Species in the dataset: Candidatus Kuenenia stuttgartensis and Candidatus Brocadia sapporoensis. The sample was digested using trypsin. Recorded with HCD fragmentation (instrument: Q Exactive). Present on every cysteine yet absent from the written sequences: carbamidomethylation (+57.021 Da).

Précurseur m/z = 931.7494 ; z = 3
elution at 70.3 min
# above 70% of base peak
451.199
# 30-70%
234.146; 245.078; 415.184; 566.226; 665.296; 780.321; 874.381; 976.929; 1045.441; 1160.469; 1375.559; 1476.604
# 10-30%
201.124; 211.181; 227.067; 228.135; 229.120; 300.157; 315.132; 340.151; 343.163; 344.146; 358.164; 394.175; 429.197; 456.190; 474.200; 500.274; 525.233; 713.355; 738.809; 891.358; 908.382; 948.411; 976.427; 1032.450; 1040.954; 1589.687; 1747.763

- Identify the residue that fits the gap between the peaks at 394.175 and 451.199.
  The gap is 57.024, which matches glycine (G), residue mass 57.021.

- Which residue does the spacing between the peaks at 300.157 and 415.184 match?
  Delta = 115.027; match: aspartate (D) (residue mass 115.027).

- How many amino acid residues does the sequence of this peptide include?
  Number of residues: 26.

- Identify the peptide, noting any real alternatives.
  AVEDLNAEGFGTLTSQDHQDVDGCSK, 0.99

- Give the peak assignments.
  451.20 = y4; 415.18 = b4; 566.23 = y5; 1045.44 = y9; 234.15 = y2; 1476.60 = y13; 976.93 = y18 2+ iso1; 245.08 = internal-ED; 1375.56 = y12; 874.38 = y16 2+; 780.32 = y7; 665.30 = y6; 1160.47 = y10; 976.43 = y18 2+; 908.38 = y8; 300.16 = b3; 738.81 = y13 2+; 344.15 = internal-VED; 229.12 = internal-VE; 201.12 = internal-VE-CO; 228.14 = internal-LN; 227.07 = internal-ED-H2O; 1747.76 = y16; 1040.95 = y19 2+; 340.15 = internal-EDL-H2O; 358.16 = internal-EDL; 1589.69 = y14; 315.13 = internal-NAE; 394.18 = y3; 891.36 = y8-NH3; 713.36 = b7; 343.16 = internal-DLN

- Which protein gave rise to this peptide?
  Nitrite oxidoreductase subunit C (nrxC, Q1PZD4, Kuenenia stuttgartiensis), residues 232 to 257.

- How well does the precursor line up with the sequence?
  Calculation gives m/z 931.7471, hence an error of +2.4 ppm.

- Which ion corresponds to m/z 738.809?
  The ion at m/z 738.809 is y13 2+, corresponding to the last 13 residues (TSQDHQDVDGCSK), charge 2+.

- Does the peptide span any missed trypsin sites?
  No, none.